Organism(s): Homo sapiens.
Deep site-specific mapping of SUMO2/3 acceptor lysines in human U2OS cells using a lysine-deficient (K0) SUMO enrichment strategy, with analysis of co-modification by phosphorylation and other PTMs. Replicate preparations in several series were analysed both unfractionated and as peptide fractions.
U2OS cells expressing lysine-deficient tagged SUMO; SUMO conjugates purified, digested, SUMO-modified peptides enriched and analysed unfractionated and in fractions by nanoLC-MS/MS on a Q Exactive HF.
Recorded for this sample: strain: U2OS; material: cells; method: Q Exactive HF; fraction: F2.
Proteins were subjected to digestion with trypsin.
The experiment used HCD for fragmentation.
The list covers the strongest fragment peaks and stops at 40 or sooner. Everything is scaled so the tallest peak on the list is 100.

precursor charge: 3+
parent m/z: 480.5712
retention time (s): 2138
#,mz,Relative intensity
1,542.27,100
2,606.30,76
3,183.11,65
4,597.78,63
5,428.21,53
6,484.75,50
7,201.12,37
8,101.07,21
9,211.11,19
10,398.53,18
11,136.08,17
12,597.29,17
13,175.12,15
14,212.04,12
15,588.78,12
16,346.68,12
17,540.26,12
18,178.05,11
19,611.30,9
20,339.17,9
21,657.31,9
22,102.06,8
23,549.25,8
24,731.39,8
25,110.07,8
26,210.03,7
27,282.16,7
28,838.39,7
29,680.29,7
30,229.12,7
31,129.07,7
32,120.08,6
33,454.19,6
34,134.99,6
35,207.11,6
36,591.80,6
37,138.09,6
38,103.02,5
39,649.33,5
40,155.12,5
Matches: {"EVQDLYETMRR": 0.99}
Calculated monoisotopic mass: 1438.6875 Da; Precursor error: +3.0 ppm; Cleavages seen: 7 of 10; Protein: Transcriptional adapter 2-alpha (TADA2A, O75478); Species: Homo sapiens; Observed mass: 1438.692 Da; Order not shown by the fragments: E1-V2, T8-R10
Annotation:
- 175.12: y1
- 282.16: y4++
- 346.68: y5++
- 428.21: y6++
- 484.75: y7++
- 542.27: y8++
- 606.30: y9++
- 229.12: b2
- 838.39: y6-NH3
- 597.29: y9-H2O++
- 597.78: y9-NH3++
- 211.11: b2-H2O
- 339.17: b3-H2O
- 454.19: b4-H2O
- 102.06: a1
- 201.12: a2
- 101.07: Imm-Q
- 136.08: Imm-Y